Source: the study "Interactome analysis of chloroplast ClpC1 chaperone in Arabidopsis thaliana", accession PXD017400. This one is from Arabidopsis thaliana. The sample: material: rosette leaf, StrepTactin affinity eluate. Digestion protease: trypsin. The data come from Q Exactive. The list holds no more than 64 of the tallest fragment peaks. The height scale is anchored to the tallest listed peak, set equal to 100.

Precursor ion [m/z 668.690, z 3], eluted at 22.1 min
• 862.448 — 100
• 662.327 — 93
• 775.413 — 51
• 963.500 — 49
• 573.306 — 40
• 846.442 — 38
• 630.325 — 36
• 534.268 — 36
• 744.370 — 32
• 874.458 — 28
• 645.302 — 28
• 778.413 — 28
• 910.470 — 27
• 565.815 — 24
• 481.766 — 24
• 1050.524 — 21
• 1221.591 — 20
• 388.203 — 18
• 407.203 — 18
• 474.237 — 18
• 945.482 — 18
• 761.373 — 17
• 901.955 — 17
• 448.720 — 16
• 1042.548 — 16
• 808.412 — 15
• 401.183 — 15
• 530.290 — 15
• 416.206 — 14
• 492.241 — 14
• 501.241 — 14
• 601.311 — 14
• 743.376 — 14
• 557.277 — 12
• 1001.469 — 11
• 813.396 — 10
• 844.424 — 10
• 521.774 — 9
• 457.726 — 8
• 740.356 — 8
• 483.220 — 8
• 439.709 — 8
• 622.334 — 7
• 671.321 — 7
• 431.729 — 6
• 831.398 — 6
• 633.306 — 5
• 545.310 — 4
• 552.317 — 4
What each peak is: 846.442 y14^2; 874.458 y7; 910.470 y15^2; 565.815 b10^2; 481.766 b8^2; 945.482 y8; 761.373 y6; 901.955 y15-17^2; 1042.548 y9; 808.412 b14^2; 530.290 b9^2; 521.774 y9^2; 633.306 y5; 545.310 b5-18
Call: ALQHLRENPALQDEIEK, 99%
PTMs: none; Chemical formula: C86H142N26O29